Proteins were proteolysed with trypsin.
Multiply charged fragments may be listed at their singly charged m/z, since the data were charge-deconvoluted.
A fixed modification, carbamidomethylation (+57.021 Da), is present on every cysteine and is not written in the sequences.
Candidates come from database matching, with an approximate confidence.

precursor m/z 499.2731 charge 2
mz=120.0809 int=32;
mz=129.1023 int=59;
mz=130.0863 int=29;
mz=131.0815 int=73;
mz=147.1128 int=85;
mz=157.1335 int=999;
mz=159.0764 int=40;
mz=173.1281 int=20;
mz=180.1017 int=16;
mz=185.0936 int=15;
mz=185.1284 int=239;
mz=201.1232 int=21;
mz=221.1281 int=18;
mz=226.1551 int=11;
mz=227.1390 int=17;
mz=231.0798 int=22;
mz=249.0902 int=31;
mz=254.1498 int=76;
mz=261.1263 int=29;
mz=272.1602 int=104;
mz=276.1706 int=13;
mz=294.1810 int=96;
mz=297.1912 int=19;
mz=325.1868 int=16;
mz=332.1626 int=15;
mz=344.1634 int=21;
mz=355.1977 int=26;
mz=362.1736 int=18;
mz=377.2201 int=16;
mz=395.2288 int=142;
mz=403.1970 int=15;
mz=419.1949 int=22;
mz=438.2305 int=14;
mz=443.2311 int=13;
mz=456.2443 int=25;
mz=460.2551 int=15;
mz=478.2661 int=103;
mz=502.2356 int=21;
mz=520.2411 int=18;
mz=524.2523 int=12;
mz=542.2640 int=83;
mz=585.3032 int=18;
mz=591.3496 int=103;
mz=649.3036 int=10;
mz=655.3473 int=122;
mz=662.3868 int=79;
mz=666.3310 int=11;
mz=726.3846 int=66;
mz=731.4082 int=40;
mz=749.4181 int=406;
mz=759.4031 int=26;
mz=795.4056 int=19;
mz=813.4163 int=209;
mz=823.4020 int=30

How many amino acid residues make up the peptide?
9 residues long.

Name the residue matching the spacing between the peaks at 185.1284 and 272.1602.
The residue mass of serine (S) is 87.0320, which matches the gap of 87.0318.

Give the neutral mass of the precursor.
996.532 Da; that is (m/z − 1.00728) times 2.

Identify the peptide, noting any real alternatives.
ALSALM[Oxidation]TFK
Assignment confidence: very strong

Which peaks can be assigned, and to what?
immonium F	120.08
y_1-18	129.10
y_1-17	130.09
internal SA-28	131.08
y_1	147.11
a_2	157.13
internal SA	159.08
internal LS-28	173.13
b_2	185.13
internal LS	201.12
internal M[Oxidation]T-18	231.08
internal M[Oxidation]T	249.09
b_3-18	254.15
internal LM[Oxidation]	261.13
b_3	272.16
y_2-18	276.17
y_2	294.18
b_4-18	325.19
internal ALM[Oxidation]	332.16
internal LM[Oxidation]T-18	344.16
internal LM[Oxidation]T	362.17
y_3-18	377.22
y_3	395.23
internal SALM[Oxidation]	419.19
y_4-64	478.27
y_4-18	524.25
y_4	542.26
b_6-18	585.30
y_5-64	591.35
y_5	655.35
y_6-64	662.39
y_6	726.38
y_7-64	749.42
y_7-18	795.41
y_7	813.42

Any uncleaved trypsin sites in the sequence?
None present.

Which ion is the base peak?
The peak at m/z 157.1335 is a_2: the first 2 residues (AL), charge 1+, minus CO.

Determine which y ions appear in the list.
y1, y2, y3, y4, y5, y6 and y7.